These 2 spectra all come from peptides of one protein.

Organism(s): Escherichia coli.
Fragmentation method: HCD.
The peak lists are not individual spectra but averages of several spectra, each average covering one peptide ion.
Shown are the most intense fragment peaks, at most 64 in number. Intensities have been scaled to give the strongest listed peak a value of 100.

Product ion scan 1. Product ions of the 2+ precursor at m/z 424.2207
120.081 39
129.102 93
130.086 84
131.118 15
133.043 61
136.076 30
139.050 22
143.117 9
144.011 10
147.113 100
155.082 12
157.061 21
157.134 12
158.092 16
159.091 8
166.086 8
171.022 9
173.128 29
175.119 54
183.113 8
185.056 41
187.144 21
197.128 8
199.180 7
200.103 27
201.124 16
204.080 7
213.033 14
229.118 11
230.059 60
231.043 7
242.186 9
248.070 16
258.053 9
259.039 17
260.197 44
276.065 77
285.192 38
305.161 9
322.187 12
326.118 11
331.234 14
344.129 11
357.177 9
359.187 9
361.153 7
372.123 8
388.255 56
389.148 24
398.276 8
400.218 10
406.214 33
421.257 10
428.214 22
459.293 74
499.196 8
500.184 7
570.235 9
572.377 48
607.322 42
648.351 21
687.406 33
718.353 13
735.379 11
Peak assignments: 147.113 y(1) +K, 260.197 y(2) +I, 331.234 y(3) +A, 388.255 y(4) +G, 459.293 y(5) +A, 572.377 y(6) +L, 687.406 y(7) +D, 276.065 b(2) +C[+57.0215]D, 389.148 b(3) +L, 129.102 y(1)-H2O, 130.086 y(1)-NH3, 242.186 y(2)-H2O, 258.053 b(2)-H2O, 499.196 b(5)-H2O, 570.235 b(6)-H2O, 133.043 a(1), 248.070 a(2), 361.153 a(3), 200.103 int. AGA, 201.124 int. DL-CO, 229.118 int. DL, 357.177 int. DLAG
Putative peptide: C[+57.0215]DLAGAIK (very high)

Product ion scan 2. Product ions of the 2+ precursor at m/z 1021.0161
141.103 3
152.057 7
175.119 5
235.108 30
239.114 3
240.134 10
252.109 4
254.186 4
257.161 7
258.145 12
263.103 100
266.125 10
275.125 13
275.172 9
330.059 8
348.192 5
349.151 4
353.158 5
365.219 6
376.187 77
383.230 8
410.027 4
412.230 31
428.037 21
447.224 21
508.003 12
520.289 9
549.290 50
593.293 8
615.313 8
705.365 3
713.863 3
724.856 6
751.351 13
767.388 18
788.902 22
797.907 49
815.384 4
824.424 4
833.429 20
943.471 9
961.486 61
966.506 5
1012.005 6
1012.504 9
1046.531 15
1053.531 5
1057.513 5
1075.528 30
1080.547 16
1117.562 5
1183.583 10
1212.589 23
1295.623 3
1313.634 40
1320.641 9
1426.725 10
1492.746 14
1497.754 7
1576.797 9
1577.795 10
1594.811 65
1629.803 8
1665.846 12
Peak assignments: 275.172 y(2) +QK, 412.230 y(3) +H, 549.290 y(4) +H, 751.351 y(6) +SD, 961.486 y(8) +PL, 1075.528 y(9) +N, 1212.589 y(10) +H, 1313.634 y(11) +T, 1426.725 y(12) +I, 713.863 y(12)++, 1497.754 y(13) +A, 1594.811 y(14) +P, 797.907 y(14)++, 1665.846 y(15) +A, 833.429 y(15)++, 263.103 b(2) +DF, 376.187 b(3) +I, 447.224 b(4) +A, 615.313 b(6) +PA, 966.506 b(9) +ITH, 1080.547 b(10) +N, 1492.746 b(14), 1629.803 b(15) +H, 257.161 y(2)-H2O, 258.145 y(2)-NH3, 943.471 y(8)-H2O, 1057.513 y(9)-H2O, 1295.623 y(11)-H2O, 1576.797 y(14)-H2O, 1577.795 y(14)-NH3, 788.902 y(14)-H2O++, 824.424 y(15)-H2O++, 235.108 a(2), 348.192 a(3), 1012.005 p-H2O++, 1012.504 p-NH3++, 239.114 int. TH, 240.134 int. APA, 252.109 int. HN, 266.125 int. HQ, 275.125 int. HH, 353.158 int. THN, 383.230 int. PAIT, 520.289 int. PAITH
Putative peptide: DFIAPAITHNPLSDHHQK (very high)

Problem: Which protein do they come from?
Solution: Glucose-6-phosphate isomerase (pgi, P0A6T1).

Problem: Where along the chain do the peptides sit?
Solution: CDLAGAIK (73-80), DFIAPAITHNPLSDHHQK (402-419).

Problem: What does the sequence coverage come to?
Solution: Residue count: 26 covered of 549 total (5%).